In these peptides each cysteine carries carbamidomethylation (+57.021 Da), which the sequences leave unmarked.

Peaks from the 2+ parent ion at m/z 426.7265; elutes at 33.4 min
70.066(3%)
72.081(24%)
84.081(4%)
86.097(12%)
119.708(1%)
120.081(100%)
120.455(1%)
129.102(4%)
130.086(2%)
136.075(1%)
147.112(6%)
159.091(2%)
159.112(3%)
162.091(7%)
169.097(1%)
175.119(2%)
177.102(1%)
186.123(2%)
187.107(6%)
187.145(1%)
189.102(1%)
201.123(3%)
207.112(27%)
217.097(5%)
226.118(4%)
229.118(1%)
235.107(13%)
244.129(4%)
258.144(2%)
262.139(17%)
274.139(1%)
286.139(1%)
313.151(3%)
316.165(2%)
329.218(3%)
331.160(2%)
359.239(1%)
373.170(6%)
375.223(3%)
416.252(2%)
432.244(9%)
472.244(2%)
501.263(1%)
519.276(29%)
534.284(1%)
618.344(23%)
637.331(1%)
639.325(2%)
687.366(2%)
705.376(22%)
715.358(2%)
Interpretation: FSVSGIDK (99%)
Modified residues: none; Monoisotopic mass: 851.4389 Da; Explained intensity: 89%; Bonds covered: 7 of 7; From protein: Large ribosomal subunit protein uL6 (rplF, A0A9R0NRB1); Protein's organism: Amycolatopsis mediterranei; Observed mass: 851.438 Da
Annotation:
- imm(V), 72.081
- imm(K-17), 84.081
- imm(L/I), 86.097
- imm(F), 120.081
- y1-18, 129.102
- y1-17, 130.086
- y1, 147.112
- int. SV-28, 159.112
- int. SV-18, 169.097
- int. SV, 187.107
- int. ID-28, 201.123
- a2, 207.112
- b2-18, 217.097
- int. ID, 229.118
- b2, 235.107
- y2-18, 244.129
- int. SGI, 258.144
- y2, 262.139
- int. SVS, 274.139
- int. GID, 286.139
- b3-18, 316.165
- int. SVSG, 331.160
- int. SGID, 373.170
- y3, 375.223
- y4, 432.244
- y5-18, 501.263
- y5, 519.276
- y6, 618.344
- y7-18, 687.366
- y7, 705.376

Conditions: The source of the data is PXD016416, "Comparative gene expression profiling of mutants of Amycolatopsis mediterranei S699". This one is from Amycolatopsis mediterranei S699. The sample: material: cells. Proteins were subjected to digestion with trypsin. Recorded on Q Exactive.